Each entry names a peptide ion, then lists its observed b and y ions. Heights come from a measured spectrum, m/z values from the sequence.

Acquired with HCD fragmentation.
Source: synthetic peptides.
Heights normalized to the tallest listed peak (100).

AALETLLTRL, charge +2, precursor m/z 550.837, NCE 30
* 143.081 <20> (b2)
* 256.166 <27> (b3)
* 288.203 <7> (y2)
* 385.208 <13> (b4)
* 389.251 <18> (y3)
* 486.256 <7> (b5)
* 502.335 <61> (y4)
* 615.419 <40> (y5)
* 716.466 <100> (y6)
* 845.509 <82> (y7)
* 958.593 <27> (y8)

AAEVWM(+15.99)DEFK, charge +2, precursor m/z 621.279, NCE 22
* 143.081 <39> (b2)
* 147.113 <7> (y1)
* 272.124 <64> (b3)
* 294.181 <10> (y2)
* 371.193 <30> (b4)
* 423.224 <3> (y3)
* 436.186 <14> (y6(2+))
* 485.721 <8> (y7(2+))
* 538.251 <12> (y4)
* 550.242 <24> (y8(2+))
* 557.272 <6> (b5)
* 585.760 <10> (y9(2+))
* 685.286 <24> (y5)
* 704.307 <3> (b6)
* 819.334 <1> (b7)
* 871.365 <100> (y6)
* 948.377 <3> (b8)
* 970.434 <42> (y7)
* 1095.445 <3> (b9)
* 1099.476 <21> (y8)

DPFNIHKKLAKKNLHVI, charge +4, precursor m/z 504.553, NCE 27
* 132.102 <17> (y1)
* 213.087 <12> (b2)
* 231.170 <10> (y2)
* 360.155 <5> (b3)
* 362.229 <3> (y6(2+))
* 431.291 <5> (y11(3+))
* 461.795 <3> (y8(2+))
* 474.198 <2> (b4)
* 474.286 <3> (b12(3+))
* 476.977 <5> (y12(3+))
* 490.769 <2> (b8(2+))
* 514.672 <10> (y13(3+))
* 518.337 <5> (y9(2+))
* 552.686 <32> (y14(3+))
* 582.385 <7> (y10(2+))
* 595.356 <3> (y5)
* 595.681 <29> (b15(3+))
* 601.709 <100> (y15(3+))
* 628.704 <24> (b16(3+))
* 634.060 <12> (y16(3+))
* 646.432 <3> (y11(2+))
* 714.962 <3> (y12(2+))
* 723.451 <2> (y6)

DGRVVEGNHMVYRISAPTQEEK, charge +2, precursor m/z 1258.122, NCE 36
* 147.113 <6> (y1)
* 276.155 <12> (y2)
* 329.157 <41> (b3)
* 405.198 <6> (y3)
* 428.225 <12> (b4)
* 527.294 <4> (b5)
* 533.257 <6> (y4)
* 597.788 <10> (b11(2+))
* 656.336 <45> (b6)
* 679.320 <8> (b12(2+))
* 713.358 <16> (b7)
* 731.357 <61> (y6)
* 757.370 <8> (b13(2+))
* 802.394 <12> (y7)
* 827.401 <20> (b8)
* 889.426 <12> (y8)
* 892.947 <8> (b16(2+))
* 964.460 <8> (b9)
* 1002.510 <10> (y9)
* 1095.500 <6> (b10)
* 1172.097 <8> (y20(2+))
* 1185.069 <12> (b21(2+))
* 1194.568 <100> (b11)
* 1200.608 <47> (y21(2+))

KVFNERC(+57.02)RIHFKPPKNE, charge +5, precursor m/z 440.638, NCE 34
* 148.060 <41> (y1)
* 244.129 <2> (y4(2+))
* 262.103 <17> (y2)
* 292.656 <48> (y5(2+))
* 390.198 <17> (y3)
* 447.572 <4> (b10(3+))
* 487.251 <70> (y4)
* 496.594 <43> (b11(3+))
* 527.953 <7> (y12(3+))
* 539.293 <11> (b12(3+))
* 570.967 <26> (y13(3+))
* 571.644 <15> (b13(3+))
* 584.304 <100> (y5)
* 603.995 <41> (b14(3+))
* 608.981 <13> (y14(3+))
* 618.325 <2> (b5)
* 658.004 <17> (y15(3+))
* 670.854 <9> (b10(2+))
* 744.388 <57> (b11(2+))
* 855.946 <2> (y13(2+))

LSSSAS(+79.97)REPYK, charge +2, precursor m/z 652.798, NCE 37
* 147.113 <100> (y1)
* 201.123 <66> (b2)
* 310.176 <22> (y2)
* 407.229 <57> (y3)

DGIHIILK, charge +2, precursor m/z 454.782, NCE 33
* 147.113 <100> (y1)
* 173.056 <7> (b2)
* 260.197 <45> (y2)
* 286.140 <4> (b3)
* 312.216 <55> (y5(2+))
* 325.187 <2> (b6(2+))
* 368.758 <13> (y6(2+))
* 373.281 <29> (y3)
* 397.268 <41> (y7(2+))
* 423.199 <64> (b4)
* 486.365 <24> (y4)
* 536.283 <65> (b5)
* 623.424 <47> (y5)
* 649.367 <44> (b6)
* 736.508 <2> (y6)
* 762.451 <10> (b7)

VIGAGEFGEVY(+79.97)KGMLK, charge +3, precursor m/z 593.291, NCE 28
* 147.113 <5> (y1)
* 213.160 <12> (b2)
* 260.197 <4> (y2)
* 270.181 <3> (b3)
* 448.259 <1> (y4)
* 626.296 <14> (y10(2+))
* 690.817 <2> (y11(2+))
* 719.328 <17> (y12(2+))
* 754.846 <6> (y13(2+))
* 783.357 <100> (y14(2+))
* 819.383 <7> (y6)
* 839.899 <13> (y15(2+))
* 918.452 <6> (y7)
* 1104.516 <11> (y9)
* 1251.584 <6> (y10)

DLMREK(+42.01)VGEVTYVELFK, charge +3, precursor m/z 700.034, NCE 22
* 147.113 <6> (y1)
* 229.118 <9> (b2)
* 408.208 <11> (b6(2+))
* 450.247 <7> (y7(2+))
* 457.742 <24> (b7(2+))
* 550.774 <71> (b9(2+))
* 564.303 <5> (y9(2+))
* 600.308 <25> (b10(2+))
* 635.376 <26> (y5)
* 650.832 <26> (b11(2+))
* 798.440 <32> (y6)
* 815.408 <23> (b6)
* 869.972 <8> (y14(2+))
* 899.487 <100> (y7)
* 914.476 <41> (b7)
* 935.493 <18> (y15(2+))
* 998.556 <24> (y8)
* 1100.541 <34> (b9)
* 1184.620 <23> (y10)

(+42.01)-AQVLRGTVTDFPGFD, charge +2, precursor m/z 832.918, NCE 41
* 242.114 <23> (b2)
* 281.113 <18> (y2)
* 338.135 <5> (y3)
* 341.182 <21> (b3)
* 435.187 <34> (y4)
* 454.266 <6> (b4)
* 582.256 <2> (y5)
* 610.367 <9> (b5)
* 667.389 <1> (b6)
* 768.436 <4> (b7)
* 867.505 <4> (b8)
* 968.552 <3> (b9)
* 1083.579 <100> (b10)
* 1230.648 <8> (b11)
* 1384.722 <3> (b13)

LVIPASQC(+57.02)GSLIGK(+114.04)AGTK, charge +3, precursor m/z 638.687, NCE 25
* 213.160 <30> (b2)
* 305.182 <2> (y3)
* 326.244 <5> (b3)
* 376.219 <2> (y4)
* 394.735 <2> (y7(2+))
* 675.378 <11> (y6)
* 710.864 <3> (y13(2+))
* 746.383 <3> (y14(2+))
* 788.462 <5> (y7)
* 794.909 <100> (y15(2+))
* 851.451 <25> (y16(2+))
* 900.985 <1> (y17(2+))
* 901.547 <2> (y8)
* 1045.600 <2> (y10)
* 1205.631 <2> (y11)

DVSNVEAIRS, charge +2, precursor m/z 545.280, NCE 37
* 215.103 <44> (b2)
* 262.151 <26> (y2)
* 302.135 <5> (b3)
* 375.235 <12> (y3)
* 416.178 <5> (b4)
* 446.272 <51> (y4)
* 575.315 <93> (y5)
* 674.383 <45> (y6)
* 788.426 <39> (y7)
* 875.458 <100> (y8)
* 984.511 <5> (b9)